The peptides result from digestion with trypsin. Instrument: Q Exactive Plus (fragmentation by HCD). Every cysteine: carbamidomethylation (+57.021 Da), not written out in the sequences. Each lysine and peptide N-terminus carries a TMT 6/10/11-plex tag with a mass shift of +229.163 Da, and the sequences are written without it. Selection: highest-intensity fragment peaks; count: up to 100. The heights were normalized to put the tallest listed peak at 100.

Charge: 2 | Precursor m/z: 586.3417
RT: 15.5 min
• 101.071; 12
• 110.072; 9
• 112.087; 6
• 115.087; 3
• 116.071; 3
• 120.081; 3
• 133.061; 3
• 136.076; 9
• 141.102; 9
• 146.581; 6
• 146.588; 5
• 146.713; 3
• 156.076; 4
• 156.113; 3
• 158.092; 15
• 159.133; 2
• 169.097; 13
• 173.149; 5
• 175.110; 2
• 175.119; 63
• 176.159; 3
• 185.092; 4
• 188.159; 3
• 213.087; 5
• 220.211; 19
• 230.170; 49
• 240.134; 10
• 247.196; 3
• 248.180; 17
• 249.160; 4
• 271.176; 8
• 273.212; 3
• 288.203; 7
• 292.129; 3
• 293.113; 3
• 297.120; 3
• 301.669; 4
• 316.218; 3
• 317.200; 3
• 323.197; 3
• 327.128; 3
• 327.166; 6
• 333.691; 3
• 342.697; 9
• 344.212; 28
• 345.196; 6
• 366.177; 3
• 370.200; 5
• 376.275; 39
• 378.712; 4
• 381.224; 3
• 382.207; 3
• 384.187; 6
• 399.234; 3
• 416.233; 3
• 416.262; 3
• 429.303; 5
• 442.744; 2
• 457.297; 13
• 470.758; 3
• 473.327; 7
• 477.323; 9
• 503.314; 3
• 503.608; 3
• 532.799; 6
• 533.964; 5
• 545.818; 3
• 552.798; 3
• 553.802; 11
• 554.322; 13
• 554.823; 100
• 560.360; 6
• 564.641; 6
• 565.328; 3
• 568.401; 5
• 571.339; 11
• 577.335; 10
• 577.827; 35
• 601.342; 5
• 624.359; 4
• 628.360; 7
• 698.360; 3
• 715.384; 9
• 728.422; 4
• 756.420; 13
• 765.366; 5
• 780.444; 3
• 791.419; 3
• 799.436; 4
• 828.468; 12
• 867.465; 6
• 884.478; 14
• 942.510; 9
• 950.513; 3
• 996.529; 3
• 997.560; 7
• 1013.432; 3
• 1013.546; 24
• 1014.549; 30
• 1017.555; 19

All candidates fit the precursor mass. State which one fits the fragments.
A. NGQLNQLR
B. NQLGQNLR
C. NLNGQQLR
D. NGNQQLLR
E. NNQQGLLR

NLNGQQLR (C).

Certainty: confident
Peak assignments: {"imm(Q)": 101.071, "imm(R-17)": 112.087, "y1-17": 158.092, "y1": 175.119, "cleaved tag": 230.170, "y2-17": 271.176, "y2": 288.203, "a1": 316.218, "b1": 344.212, "y3-17": 399.234, "y3": 416.262, "a2": 429.303, "b2": 457.297, "b3": 571.339, "parent-18^2+": 577.335, "parent-17^2+": 577.827, "y5": 601.342, "b4": 628.360, "y6-17": 698.360, "y6": 715.384, "a5": 728.422, "b5": 756.420, "y7": 828.468, "b6": 884.478, "b7": 997.560}